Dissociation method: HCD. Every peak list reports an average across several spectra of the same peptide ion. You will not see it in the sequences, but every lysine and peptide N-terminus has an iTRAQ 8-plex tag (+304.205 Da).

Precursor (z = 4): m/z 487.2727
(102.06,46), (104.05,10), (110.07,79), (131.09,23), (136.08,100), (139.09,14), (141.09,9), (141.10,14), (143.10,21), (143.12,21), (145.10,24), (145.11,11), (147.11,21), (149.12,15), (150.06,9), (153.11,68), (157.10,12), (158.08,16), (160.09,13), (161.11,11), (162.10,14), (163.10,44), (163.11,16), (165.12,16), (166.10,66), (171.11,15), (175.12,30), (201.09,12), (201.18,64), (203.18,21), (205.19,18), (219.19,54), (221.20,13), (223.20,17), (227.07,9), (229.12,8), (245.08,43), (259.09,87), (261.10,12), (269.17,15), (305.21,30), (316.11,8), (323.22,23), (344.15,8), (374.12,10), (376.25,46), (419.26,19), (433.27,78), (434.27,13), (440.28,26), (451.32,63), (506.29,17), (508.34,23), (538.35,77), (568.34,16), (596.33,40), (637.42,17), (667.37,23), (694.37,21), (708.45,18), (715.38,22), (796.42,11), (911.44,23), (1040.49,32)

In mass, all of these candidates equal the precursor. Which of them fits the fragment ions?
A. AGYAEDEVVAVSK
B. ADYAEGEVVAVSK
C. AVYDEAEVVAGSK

A, namely AGYAEDEVVAVSK. Matched ions (b and y): 11 for A, 7 for B and 3 for C.

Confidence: very strong, 99%
Labelled peaks:
  451.32 y(1)
  538.35 y(2)
  637.42 y(3)
  708.45 y(4)
  376.25 b(1)
  433.27 b(2)
  596.33 b(3)
  667.37 b(4)
  796.42 b(5)
  911.44 b(6)
  1040.49 b(7)
  568.34 a(3)
  316.11 int. AED
  344.15 int. DEV
  374.12 int. EDE
  102.06 imm E
  136.08 imm Y
  305.21 cleaved tag
  434.27 b(2) isotope